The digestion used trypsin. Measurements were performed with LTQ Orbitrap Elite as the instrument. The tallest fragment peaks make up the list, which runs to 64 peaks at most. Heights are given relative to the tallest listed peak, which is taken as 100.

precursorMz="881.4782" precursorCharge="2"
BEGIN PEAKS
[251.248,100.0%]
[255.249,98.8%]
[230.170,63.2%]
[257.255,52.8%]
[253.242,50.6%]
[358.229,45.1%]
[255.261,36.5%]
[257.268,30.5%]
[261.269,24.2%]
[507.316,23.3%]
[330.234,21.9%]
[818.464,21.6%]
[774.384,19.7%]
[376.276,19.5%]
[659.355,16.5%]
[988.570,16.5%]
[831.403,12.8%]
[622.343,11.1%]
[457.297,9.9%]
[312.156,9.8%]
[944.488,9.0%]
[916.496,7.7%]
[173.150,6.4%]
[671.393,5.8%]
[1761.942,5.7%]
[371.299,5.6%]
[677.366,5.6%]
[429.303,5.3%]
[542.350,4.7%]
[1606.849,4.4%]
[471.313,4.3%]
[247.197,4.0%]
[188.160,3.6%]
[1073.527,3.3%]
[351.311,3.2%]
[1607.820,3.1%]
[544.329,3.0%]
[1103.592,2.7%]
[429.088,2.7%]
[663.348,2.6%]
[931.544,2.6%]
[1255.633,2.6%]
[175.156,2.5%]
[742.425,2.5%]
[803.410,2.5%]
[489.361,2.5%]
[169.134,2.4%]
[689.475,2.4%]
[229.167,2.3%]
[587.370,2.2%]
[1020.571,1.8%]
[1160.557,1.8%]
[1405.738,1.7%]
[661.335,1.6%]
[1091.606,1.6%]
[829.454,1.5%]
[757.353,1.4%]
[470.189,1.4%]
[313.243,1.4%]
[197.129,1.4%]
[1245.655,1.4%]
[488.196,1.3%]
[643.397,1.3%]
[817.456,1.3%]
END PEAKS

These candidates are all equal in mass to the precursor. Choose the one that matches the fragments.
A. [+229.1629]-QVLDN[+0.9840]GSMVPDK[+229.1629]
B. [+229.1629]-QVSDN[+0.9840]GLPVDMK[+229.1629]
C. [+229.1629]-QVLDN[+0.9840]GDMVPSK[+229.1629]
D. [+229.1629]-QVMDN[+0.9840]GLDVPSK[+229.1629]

B

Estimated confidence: 0.99
Explained peaks:
- 230.170: tag ion
- 312.156: internal PVD
- 330.234: a1+
- 358.229: b1+
- 376.276: y1+
- 429.303: a2+
- 457.297: b2+
- 507.316: y2+
- 544.329: b3+
- 622.343: y3+
- 659.355: b4+
- 757.353: b5-NH3+
- 774.384: b5+
- 803.410: a6+
- 818.464: y5+
- 831.403: b6+
- 916.496: a7+
- 931.544: y6+
- 944.488: b7+
- 988.570: y7+
- 1103.592: y8+
- 1255.633: b10+
- 1761.942: p+